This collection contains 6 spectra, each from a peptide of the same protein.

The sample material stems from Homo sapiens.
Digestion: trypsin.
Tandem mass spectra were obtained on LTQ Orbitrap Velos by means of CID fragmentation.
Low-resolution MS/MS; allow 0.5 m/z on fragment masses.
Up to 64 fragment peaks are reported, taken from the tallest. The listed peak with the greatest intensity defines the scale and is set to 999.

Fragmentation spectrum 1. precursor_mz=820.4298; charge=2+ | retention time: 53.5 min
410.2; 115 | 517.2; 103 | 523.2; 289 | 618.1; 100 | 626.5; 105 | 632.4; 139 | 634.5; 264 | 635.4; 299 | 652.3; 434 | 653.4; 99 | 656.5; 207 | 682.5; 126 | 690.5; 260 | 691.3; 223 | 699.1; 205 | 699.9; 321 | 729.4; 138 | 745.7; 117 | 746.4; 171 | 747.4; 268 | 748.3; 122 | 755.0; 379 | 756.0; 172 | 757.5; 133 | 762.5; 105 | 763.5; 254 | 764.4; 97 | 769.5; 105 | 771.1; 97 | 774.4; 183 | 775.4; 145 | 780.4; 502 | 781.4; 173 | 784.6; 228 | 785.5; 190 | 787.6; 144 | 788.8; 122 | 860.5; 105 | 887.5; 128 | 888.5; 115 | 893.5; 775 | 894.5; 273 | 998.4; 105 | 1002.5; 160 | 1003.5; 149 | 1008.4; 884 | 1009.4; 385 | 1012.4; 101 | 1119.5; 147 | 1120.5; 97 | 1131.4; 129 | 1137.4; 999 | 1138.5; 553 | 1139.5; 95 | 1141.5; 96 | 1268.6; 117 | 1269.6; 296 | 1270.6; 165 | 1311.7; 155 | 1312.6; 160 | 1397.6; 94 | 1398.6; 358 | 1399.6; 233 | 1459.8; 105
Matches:
1) LQEK(+4)EDLQELNDR(+6), 99%
Peak annotations: 410.2 y3; 523.2 y4; 652.3 y5; 780.4 y6; 893.5 y7; 1008.4 y8; 1137.4 y9; 1269.6 y10; 635.4 y10(2+); 1398.6 y11; 699.9 y11(2+); 632.4 b5; 747.4 b6; 860.5 b7; 1459.8 b12; 1119.5 y9-18; 755.0 y12-18(2+); 729.4 b6-18; 653.4 y5 M+1; 748.3 b6 M+1; 781.4 y6 M+1; 894.5 y7 M+1; 1009.4 y8 M+1; 1138.5 y9 M+1; 1270.6 y10 M+1; 1399.6 y11 M+1

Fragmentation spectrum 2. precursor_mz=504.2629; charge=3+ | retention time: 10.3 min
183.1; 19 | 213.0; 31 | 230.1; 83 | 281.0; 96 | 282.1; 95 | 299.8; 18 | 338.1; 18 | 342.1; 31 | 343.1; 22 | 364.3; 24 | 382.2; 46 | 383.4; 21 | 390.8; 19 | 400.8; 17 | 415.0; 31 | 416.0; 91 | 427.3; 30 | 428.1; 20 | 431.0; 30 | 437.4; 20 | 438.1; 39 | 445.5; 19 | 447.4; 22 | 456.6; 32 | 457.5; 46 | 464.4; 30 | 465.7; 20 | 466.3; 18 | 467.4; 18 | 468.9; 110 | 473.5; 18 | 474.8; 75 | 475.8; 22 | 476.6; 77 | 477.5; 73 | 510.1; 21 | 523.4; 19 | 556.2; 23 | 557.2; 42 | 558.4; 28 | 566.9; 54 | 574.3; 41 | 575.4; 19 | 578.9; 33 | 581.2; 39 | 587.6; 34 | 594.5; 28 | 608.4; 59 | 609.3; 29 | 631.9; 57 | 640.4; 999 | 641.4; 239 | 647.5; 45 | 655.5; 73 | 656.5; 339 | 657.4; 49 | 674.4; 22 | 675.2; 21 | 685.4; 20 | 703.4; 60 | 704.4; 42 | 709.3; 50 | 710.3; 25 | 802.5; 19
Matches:
1) AQHEDQVEQYK(+4)K(+4), 99%
Peak annotations: 574.3 y4; 703.4 y5; 802.5 y6; 656.5 y10(2+); 581.2 b5; 709.3 b6; 468.9 b8(2+); 575.4 y4 M+1; 710.3 b6 M+1

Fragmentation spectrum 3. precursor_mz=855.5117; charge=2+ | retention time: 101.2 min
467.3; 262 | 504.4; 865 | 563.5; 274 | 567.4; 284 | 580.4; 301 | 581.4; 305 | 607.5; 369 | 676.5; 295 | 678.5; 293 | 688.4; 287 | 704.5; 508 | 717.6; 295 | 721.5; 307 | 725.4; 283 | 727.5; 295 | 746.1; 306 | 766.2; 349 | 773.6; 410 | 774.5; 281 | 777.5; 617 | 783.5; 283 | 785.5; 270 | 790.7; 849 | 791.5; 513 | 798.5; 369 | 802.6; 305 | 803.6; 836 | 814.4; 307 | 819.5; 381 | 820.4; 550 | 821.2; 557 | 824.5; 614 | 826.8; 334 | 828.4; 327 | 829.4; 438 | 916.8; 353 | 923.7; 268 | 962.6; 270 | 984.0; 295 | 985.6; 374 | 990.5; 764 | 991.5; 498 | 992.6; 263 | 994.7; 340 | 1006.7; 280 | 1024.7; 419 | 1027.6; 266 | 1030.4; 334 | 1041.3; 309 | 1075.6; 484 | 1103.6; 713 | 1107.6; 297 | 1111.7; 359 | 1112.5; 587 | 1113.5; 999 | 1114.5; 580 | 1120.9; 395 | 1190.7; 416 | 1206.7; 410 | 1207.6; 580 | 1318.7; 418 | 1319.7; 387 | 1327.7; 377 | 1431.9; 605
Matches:
1) IR(+6)IDSLSAQLSQLQK(+4), 99%
Peak annotations: 607.5 y5; 1006.7 y9; 1206.7 y11; 504.4 b4; 704.5 b6; 990.5 b9; 1103.6 b10; 1190.7 b11; 1431.9 b13; 563.5 a5; 676.5 a6; 962.6 a9; 991.5 b9 M+1

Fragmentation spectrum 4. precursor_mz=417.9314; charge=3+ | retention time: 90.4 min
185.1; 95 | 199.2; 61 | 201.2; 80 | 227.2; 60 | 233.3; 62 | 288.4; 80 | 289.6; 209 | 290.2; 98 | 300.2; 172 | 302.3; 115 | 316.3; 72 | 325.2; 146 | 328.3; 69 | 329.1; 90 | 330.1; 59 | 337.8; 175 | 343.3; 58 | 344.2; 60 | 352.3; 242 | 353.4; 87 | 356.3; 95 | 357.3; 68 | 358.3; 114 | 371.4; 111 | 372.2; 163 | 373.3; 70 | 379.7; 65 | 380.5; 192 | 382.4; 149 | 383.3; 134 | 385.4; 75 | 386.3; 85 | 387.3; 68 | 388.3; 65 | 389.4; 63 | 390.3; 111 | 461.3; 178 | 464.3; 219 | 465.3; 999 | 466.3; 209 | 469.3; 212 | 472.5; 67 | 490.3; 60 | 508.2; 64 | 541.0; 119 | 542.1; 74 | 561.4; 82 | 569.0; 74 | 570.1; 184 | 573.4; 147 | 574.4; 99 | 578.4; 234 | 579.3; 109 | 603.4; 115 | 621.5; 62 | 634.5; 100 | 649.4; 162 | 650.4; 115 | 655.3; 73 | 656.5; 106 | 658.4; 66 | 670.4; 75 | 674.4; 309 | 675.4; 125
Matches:
1) LK(+4)DLEALLNSK(+4), 99%
Peak annotations: 352.3 y3; 465.3 y4; 578.4 y5; 649.4 y6; 325.2 y6(2+); 570.1 y10(2+); 603.4 b5; 302.3 b5(2+); 674.4 b6; 337.8 b6(2+); 343.3 b3-18; 344.2 b3-17; 466.3 y4 M+1; 579.3 y5 M+1; 675.4 b6 M+1

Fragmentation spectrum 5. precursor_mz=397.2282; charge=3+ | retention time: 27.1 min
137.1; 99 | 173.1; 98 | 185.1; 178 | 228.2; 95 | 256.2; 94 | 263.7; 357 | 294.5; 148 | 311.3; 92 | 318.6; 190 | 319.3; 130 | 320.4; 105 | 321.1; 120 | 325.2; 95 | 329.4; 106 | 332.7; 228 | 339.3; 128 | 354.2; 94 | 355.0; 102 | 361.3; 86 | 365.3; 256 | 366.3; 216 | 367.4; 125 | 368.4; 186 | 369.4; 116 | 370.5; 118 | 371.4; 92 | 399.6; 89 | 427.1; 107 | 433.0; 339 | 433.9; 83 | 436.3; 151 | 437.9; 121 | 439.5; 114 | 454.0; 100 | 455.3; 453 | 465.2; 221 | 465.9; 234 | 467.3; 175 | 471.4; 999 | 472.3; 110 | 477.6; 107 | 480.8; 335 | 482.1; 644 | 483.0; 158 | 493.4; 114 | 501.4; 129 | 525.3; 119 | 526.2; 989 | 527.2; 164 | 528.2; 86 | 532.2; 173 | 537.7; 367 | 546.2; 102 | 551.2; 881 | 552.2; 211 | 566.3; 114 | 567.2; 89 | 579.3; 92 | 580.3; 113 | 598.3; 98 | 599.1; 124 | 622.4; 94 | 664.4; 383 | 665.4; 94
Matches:
1) K(+8)EGDLIAAQAR(+10), 99%
Peak annotations: 185.1 y1; 256.2 y2; 455.3 y4; 526.2 y5; 263.7 y5(2+); 551.2 b5; 664.4 b6; 332.7 b6(2+); 552.2 b5 M+1; 665.4 b6 M+1

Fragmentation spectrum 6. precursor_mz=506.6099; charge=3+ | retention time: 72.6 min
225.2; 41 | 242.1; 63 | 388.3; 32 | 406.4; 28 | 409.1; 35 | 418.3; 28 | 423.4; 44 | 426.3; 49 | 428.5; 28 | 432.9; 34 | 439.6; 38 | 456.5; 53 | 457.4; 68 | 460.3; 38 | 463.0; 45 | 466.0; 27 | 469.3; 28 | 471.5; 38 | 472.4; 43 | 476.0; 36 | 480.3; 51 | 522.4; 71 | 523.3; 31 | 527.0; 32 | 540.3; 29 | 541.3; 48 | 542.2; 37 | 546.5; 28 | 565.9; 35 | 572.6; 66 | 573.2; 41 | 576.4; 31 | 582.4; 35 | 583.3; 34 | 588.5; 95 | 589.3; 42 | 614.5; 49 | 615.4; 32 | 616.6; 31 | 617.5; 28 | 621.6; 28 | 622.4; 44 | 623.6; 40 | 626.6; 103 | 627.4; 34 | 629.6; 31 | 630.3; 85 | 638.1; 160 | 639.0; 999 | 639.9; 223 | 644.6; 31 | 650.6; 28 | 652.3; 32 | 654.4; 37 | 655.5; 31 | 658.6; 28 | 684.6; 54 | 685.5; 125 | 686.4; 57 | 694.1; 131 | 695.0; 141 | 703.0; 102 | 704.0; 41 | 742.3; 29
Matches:
1) LQTMK(+4)EELDFQK(+4), 99%
Peak annotations: 426.3 y3; 541.3 y4; 654.4 y5; 588.5 y9(2+); 639.0 y10(2+); 703.0 y11(2+); 242.1 b2; 694.1 y11-18(2+)

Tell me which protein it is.
Prelamin-A/C (LMNA, P02545).

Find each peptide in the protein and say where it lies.
LQEKEDLQELNDR (29-41), KEGDLIAAQAR (123-133), LKDLEALLNSK (134-144), LQTMKEELDFQK (197-208), AQHEDQVEQYKK (250-261), IRIDSLSAQLSQLQK (297-311).

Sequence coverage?
The covered part amounts to 74 of 664 residues (11%).